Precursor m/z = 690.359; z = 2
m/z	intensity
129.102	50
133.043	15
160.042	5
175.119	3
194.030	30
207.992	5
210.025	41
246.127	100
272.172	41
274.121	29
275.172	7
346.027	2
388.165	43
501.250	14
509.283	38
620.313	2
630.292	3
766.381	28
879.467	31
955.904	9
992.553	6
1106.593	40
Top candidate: C[Carbamidomethyl]INLLEQPHAGK (0.99)
Protein: Histidine lysine / arginine / ornithine ABC transporter-ATP binding subunit (hisP, Q88EI0)
Location: 48-59
Residues whose order the peaks leave open: C1-I2, E6-Q7, P8-H9, A10-K12
Fragment ions:
| m/z | ion |
|---|---|
| 129.10 | y1-H2O+ |
| 133.04 | a1+ |
| 246.13 | a2+ |
| 274.12 | b2+ |
| 275.17 | y3+ |
| 388.17 | b3+ |
| 501.25 | b4+ |
| 509.28 | y5+ |
| 620.31 | y6-NH3+ |
| 766.38 | y7+ |
| 879.47 | y8+ |
| 992.55 | y9+ |
| 1106.59 | y10+ |

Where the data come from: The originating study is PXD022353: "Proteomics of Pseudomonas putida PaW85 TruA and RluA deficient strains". The sample was prepared from Pseudomonas putida KT2440. Experimental condition: strain: PaW85 (KT2440 isogenic); material: whole cells; genotype: wild type; medium: M9 glucose + casamino acids; time: mid-log phase. Protease: trypsin. Instrument | LTQ Orbitrap XL.